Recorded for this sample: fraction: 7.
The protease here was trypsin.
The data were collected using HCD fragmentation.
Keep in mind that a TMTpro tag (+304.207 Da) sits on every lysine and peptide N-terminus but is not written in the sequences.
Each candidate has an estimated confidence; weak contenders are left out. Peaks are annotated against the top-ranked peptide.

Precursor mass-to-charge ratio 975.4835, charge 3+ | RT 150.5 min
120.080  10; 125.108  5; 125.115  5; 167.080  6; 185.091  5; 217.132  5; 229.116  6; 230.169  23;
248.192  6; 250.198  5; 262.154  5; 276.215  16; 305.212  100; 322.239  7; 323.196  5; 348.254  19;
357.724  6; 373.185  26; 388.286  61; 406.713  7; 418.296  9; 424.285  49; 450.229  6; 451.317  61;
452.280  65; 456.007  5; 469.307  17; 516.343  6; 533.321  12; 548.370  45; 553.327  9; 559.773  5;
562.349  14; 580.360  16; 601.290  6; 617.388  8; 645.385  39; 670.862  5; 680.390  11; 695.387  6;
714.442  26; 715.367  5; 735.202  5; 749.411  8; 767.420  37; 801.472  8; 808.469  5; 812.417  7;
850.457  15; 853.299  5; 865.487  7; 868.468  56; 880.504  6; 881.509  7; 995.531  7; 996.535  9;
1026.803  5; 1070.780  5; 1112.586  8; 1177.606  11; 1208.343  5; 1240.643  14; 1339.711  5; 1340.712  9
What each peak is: 305.212 = cleaved tag; 451.317 = y1; 868.468 = b5; 548.370 = y2; 767.420 = b4; 714.442 = y4-98; 373.185 = internal PFQ; 850.457 = b5-18; 1240.643 = b8; 533.321 = b2; 680.390 = b3; 120.080 = immonium F; 1340.712 = b9 M+1; 418.296 = b1; 801.472 = y5-98; 617.388 = y3-98; 1112.586 = b7; 749.411 = b4-18; 812.417 = y4; 406.713 = y4(2+); 450.229 = y5(2+); 601.290 = internal PFQVE; 357.724 = y4-98(2+); 1339.711 = b9; 715.367 = y3
Assignment: IDFSTPFQVEEVDDVSPS[Phospho]PK
Estimated confidence: 99%
Runners-up: -
Elemental formula: C116[13C]14H201N24[15N]4O45P; Monoisotopic mass: 2923.4389 Da; Share of listed intensity explained: 51%; Cleavages seen: 13 of 19; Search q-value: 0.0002; Order not shown by the fragments: P6-F7, E10-V15